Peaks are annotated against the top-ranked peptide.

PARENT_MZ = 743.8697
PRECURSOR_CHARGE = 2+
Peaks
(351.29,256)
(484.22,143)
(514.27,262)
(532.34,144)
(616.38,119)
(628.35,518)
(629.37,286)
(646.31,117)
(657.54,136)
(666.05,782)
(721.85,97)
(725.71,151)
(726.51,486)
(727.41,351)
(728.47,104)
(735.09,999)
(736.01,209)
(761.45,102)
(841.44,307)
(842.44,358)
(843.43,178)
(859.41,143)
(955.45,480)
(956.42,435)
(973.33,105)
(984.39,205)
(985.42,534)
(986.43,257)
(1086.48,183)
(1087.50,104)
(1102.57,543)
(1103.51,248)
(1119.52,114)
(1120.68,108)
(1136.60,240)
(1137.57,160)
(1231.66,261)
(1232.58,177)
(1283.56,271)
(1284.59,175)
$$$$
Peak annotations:
ion	m/z
y3	351.29
y5	628.35
y6	727.41
y7	841.44
y8	955.45
y9	1102.57
y10	1231.66
y10++	616.38
y11++	666.05
b5	532.34
b6	646.31
b8	859.41
b10	1136.60
b11	1283.56
b8-NH3	842.44
b10-NH3	1119.52
y4 or b5-H2O	514.27
p-H2O++	735.09
y6 isotope	728.47
b8-NH3 isotope	843.43
y9 isotope	1103.51
b10 isotope	1137.57
y10 isotope	1232.58
b11 isotope	1284.59
Best candidate: GVVEFNNVNYFGK, probability 99%
Modifications: none | Monoisotopic mass: 1485.7252 Da | Mass error: -0.3 ppm | Backbone bonds with an ion: 9 of 12 | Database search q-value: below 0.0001 | Residues whose order the peaks leave open: G1-V2, N9-Y10, G12-K13

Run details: The study covers Bathymodiolus thermophilus and Bathymodiolus azoricus. Conditions of this sample: material: gill tissue. For digestion, trypsin was used. Fragment m/z values are accurate only to about 0.5.